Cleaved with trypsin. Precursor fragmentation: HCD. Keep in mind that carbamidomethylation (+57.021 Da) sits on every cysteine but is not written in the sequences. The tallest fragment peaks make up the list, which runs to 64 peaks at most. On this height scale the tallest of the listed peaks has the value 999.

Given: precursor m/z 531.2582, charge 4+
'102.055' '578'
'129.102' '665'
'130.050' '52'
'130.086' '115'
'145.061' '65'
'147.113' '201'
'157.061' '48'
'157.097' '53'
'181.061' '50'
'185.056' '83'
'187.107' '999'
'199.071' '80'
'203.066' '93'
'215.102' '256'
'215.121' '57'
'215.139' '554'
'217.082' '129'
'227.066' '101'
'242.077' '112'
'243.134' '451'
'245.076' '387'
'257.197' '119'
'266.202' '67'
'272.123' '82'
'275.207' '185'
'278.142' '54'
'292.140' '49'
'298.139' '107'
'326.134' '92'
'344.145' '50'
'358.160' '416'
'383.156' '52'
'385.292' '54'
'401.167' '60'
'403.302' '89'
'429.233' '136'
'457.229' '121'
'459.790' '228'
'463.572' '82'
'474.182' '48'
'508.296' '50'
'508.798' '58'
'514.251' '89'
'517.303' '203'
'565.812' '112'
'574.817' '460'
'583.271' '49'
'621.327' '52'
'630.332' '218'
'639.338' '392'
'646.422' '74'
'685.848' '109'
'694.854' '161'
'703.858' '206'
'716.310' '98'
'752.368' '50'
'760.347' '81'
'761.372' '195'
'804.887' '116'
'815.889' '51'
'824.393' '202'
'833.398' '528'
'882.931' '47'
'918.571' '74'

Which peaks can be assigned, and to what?
102.055 -> imm E; 129.102 -> y1-H2O; 130.086 -> y1-NH3; 145.061 -> int(GS); 147.113 -> y1; 157.097 -> int(VG); 185.056 -> int(SD-H2O); 187.107 -> int(DV-CO); 203.066 -> int(SD); 215.102 -> int(DV); 215.139 -> a2; 217.082 -> int(ED-CO); 227.066 -> int(ED-H2O); 243.134 -> b2; 245.076 -> int(ED); 257.197 -> y2-H2O; 266.202 -> y4++; 272.123 -> int(DVG); 275.207 -> y2; 326.134 -> int(EDV-H2O); 344.145 -> int(EDV); 358.160 -> b3; 385.292 -> y3-H2O; 401.167 -> int(EDVG); 403.302 -> y3; 429.233 -> a4; 457.229 -> b4; 459.790 -> y8++; 508.296 -> y9-H2O++; 508.798 -> y9-H2O++ isotope; 514.251 -> b5; 517.303 -> y9++; 565.812 -> y10-H2O++; 574.817 -> y10++; 583.271 -> b6-H2O; 630.332 -> y11-H2O++; 639.338 -> y11++; 646.422 -> y5; 694.854 -> y12-H2O++; 703.858 -> y12++; 716.310 -> b7; 752.368 -> y13-H2O++; 761.372 -> y13++; 804.887 -> y14++; 824.393 -> y15-H2O++; 833.398 -> y15++; 882.931 -> y16++; 918.571 -> y8

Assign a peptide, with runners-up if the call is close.
IEDVGSDEEDDSGKDKKKK
ID confidence: 99%

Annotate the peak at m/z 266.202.
You are looking at y4++ at m/z 266.202, which corresponds to the last 4 residues (KKKK), charge 2+.